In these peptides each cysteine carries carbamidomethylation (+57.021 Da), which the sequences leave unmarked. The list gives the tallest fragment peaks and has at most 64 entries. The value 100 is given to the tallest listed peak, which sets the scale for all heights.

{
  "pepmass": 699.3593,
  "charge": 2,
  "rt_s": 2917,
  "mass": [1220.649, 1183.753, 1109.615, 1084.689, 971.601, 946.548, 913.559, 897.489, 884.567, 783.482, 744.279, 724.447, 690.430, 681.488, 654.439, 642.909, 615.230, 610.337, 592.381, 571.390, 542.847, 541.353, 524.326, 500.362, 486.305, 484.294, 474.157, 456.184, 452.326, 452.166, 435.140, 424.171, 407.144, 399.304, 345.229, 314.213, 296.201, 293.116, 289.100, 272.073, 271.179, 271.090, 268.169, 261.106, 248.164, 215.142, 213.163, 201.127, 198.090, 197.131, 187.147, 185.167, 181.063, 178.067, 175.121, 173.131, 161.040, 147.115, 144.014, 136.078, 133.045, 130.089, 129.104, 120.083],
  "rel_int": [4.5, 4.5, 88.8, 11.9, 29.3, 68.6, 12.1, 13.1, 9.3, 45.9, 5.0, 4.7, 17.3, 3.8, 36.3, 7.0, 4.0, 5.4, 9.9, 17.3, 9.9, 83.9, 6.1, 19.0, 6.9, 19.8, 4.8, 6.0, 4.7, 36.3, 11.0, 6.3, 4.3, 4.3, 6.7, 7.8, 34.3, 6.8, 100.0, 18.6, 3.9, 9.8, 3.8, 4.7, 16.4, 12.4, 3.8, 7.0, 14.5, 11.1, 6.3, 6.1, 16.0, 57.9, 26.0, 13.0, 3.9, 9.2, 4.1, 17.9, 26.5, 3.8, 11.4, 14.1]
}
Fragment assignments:
* 175.12 = y1
* 345.23 = y3
* 541.35 = y5
* 271.18 = y5++
* 654.44 = y6
* 783.48 = y7
* 946.55 = y8
* 1109.62 = y9
* 289.10 = b2
* 452.17 = b3
* 615.23 = b4
* 744.28 = b5
* 524.33 = y5-NH3
* 1220.65 = y10-NH3
* 610.34 = y10-H2O++
* 271.09 = b2-H2O
* 272.07 = b2-NH3
* 435.14 = b3-NH3
* 133.05 = a1
* 261.11 = a2
* 424.17 = a3
* 197.13 = internal PV
* 268.17 = internal PVA
* 293.12 = internal YE
* 456.18 = internal YYE
* 136.08 = imm. Y
Candidates, best first: {"CQYYEIPVAVR": "99%"}
Formula: C63H96N16O18S | Monoisotopic mass: 1396.6809 Da | Cleavages seen: 7 of 10 | Protein's organism: Carnobacterium divergens | Stretches of unproven order: C1-Q2, P7-V8, A9-V10

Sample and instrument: Experimental condition: material: bacterial cells; medium: meat simulation medium; time: exponential growth phase. Peptides were produced with trypsin as the protease. Spectra from Q Exactive HF-X, fragmentation method HCD.